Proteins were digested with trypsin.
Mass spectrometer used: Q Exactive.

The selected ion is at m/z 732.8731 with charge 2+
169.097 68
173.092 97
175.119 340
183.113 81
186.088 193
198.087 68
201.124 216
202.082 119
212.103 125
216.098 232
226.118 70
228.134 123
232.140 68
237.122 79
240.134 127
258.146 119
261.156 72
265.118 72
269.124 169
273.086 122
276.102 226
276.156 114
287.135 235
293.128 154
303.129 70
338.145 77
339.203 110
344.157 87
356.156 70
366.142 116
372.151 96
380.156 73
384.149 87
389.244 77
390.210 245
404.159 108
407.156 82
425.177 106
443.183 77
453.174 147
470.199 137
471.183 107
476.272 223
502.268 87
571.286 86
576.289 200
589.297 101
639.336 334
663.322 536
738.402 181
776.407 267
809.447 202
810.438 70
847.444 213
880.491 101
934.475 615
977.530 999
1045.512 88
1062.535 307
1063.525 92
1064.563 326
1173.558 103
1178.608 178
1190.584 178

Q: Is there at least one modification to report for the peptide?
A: No, none to report.

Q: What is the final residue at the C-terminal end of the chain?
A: Lysine, K.

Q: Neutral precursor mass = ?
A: Neutral mass = 2 × (m/z − 1.00728) = 1463.732 Da.

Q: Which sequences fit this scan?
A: GGATNSPAAVYSIEK
P(correct): 0.99
Competing matches: -

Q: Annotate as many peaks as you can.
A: 276.156 y2, 389.244 y3, 476.272 y4, 639.336 y5, 738.402 y6, 809.447 y7, 977.530 y9, 1064.563 y10, 1178.608 y11, 186.088 b3, 287.135 b4, 258.146 y2-H2O, 269.124 b4-H2O, 384.149 b5-NH3, 470.199 b6-H2O, 471.183 b6-NH3, 240.134 int(PAA), 303.129 int(TNS), 339.203 int(PAAV), 344.157 int(GATN), 502.268 int(PAAVY), 589.297 int(PAAVYS)
Probably co-isolated: AGM[+15.9949]QQSAISWGTGR (2+, m/z 733.35): 175.119 y1, 232.140 y2, 276.102 b3, 390.210 y4, 404.159 b4, 576.289 y5, 663.322 y6, 776.407 y7, 847.444 y8, 934.475 y9, 1062.535 y10